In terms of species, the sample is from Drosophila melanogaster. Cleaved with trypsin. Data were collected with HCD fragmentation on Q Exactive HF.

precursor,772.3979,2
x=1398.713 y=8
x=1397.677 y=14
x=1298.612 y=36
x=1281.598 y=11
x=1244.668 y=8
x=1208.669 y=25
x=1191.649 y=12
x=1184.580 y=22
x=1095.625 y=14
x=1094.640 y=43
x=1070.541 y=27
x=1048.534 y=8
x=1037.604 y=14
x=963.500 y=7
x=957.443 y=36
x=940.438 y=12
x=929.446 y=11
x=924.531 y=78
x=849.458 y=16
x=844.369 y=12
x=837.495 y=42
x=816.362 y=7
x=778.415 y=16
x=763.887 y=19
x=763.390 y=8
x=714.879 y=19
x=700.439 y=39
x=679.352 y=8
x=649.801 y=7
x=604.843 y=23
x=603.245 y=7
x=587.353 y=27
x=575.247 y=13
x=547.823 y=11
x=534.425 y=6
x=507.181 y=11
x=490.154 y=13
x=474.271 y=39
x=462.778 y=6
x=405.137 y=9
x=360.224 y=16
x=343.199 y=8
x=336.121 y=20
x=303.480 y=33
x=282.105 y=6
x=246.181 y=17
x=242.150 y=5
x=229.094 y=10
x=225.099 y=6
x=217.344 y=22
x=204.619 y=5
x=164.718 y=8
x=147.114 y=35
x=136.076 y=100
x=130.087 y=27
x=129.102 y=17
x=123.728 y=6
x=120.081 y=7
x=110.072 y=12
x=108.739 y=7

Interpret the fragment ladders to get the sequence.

Neutral precursor mass: 1542.781 Da, from m/z 772.3979 at charge 2+.

With water plus a proton (19.018) as the starting point, the y ladder from the C-terminus reads:
y1 147.114: +128.096 = K
y2 246.181: +99.067 = V
y3 360.224: +114.043 = N
y4 474.271: +114.047 = N
y5 587.353: +113.082 = L/I
y6 700.439: +113.086 = L/I
y7 837.495: +137.056 = H
y8 924.531: +87.036 = S
y9 1037.604: +113.073 = L/I
y10 1094.640: +57.036 = G
y11 1208.669: +114.029 = N
Subtract the last y ion from the whole peptide (MH+): 335.12 = a gap (residues unknown)

From the N-terminus, the b series, with one proton (1.007) as its origin:
b(n) 336.121: +335.114 = a gap (residues unknown)
b(n) 507.181: +171.060 = a gap that fits G + N (order open)
b(n) 844.369: +337.188 = a gap (residues unknown)
b(n) 957.443: +113.074 = L/I
b(n) 1070.541: +113.098 = L/I
b(n) 1184.580: +114.039 = N
b(n) 1298.612: +114.032 = N
b(n) 1397.677: +99.065 = V
What remains between the final b ion and the whole peptide (MH+, less water)? 128.10 = K

These singly charged ions give only part of the sequence: [335.114 Da]NGLSHLLNNVK. Leu and Ile weigh the same, so both are written L.

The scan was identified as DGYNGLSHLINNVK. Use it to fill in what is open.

Gap 335.114 -> DGY (335.112)
Its calculated mass is 1542.779 Da, and the precursor gives 1542.781.

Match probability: 99%
Fragment matches: 136.076 = immonium Y; 924.531 = y8; 1094.640 = y10; 837.495 = y7; 700.439 = y6; 474.271 = y4; 957.443 = b9; 1298.612 = b12; 147.114 = y1; 1070.541 = b10; 587.353 = y5; 130.087 = y1-NH3; 1208.669 = y11; 604.843 = y11++; 1184.580 = b11; 336.121 = b3; 714.879 = y13++; 763.887 = precursor-NH3++; 246.181 = y2; 129.102 = y1-H2O; 360.224 = y3; 1397.677 = b13; 1037.604 = y9; 490.154 = b5-NH3; 110.072 = immonium H; 844.369 = b8; 1191.649 = y11-NH3; 547.823 = y10++; 929.446 = a9; 507.181 = b5; 1281.598 = b12-NH3; 229.094 = NN internal; 343.199 = y3-NH3; 763.390 = precursor-H2O++; 603.245 = b6-NH3; 816.362 = a8; 649.801 = b12++; 225.099 = SH internal